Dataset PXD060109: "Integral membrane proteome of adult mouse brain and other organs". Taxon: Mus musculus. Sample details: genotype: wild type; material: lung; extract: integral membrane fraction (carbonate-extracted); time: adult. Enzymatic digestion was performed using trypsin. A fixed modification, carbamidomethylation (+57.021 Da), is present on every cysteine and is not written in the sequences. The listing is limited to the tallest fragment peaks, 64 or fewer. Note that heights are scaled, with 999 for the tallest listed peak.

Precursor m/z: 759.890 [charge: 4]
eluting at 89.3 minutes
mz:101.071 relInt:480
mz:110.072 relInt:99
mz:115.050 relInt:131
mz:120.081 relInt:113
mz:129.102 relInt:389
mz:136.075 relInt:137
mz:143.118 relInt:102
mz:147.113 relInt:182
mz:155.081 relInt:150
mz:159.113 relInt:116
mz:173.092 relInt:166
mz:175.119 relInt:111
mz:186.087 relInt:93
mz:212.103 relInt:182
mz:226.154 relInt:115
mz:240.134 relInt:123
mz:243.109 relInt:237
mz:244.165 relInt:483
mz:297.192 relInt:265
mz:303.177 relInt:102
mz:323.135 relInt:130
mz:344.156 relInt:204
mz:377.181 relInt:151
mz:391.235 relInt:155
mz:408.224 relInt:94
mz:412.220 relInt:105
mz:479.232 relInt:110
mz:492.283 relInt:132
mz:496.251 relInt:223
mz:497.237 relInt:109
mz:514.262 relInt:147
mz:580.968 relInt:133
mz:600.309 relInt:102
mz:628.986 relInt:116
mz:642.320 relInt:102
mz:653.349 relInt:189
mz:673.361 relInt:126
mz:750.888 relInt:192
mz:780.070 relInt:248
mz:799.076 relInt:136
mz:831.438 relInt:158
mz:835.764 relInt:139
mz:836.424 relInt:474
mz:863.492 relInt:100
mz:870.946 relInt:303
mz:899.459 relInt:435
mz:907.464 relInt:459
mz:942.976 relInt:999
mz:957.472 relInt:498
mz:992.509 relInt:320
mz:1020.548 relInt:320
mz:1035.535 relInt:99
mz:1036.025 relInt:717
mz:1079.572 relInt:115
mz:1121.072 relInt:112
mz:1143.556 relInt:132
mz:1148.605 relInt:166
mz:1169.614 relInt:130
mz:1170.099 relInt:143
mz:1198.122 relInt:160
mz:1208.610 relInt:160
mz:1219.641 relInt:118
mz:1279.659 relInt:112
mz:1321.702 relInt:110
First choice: GGQTGLQGPGLSVSGPQGHLESESGKVTFPK
Match confidence: confident
Explained intensity: 61%
Source protein: AHNAK nucleoprotein (Ahnak, E9Q616)
Position in protein: 5403-5433
Neutral mass: 3035.531 Da
Order not shown by the fragments: G5-L6, G10-L11, P16-H19, S22-E23, S24-V27
Annotation: y18++ 942.976, y20++ 1036.025, y2 244.165, imm Q 101.071, y17++ 899.459, y1-H2O 129.102, y19++ 992.509, y16++ 870.946, y23+++ 780.070, b3 243.109, b6-H2O 496.251, b4 344.156, internal GPG 212.103, y1 147.113, y24++ 1198.122, y11 1208.610, y3 391.235, internal GP 155.081, b6 514.262, y24+++ 799.076, y16+++ 580.968, y4 492.283, b2 115.050, y23++ 1169.614, y18+++ 628.986, y2-H2O 226.154, y10 1079.572, imm F 120.081, y22++ 1121.072, y12 1321.702, b6-NH3 497.237, b7 642.320, y8 863.492, imm H 110.072, internal GQ 186.087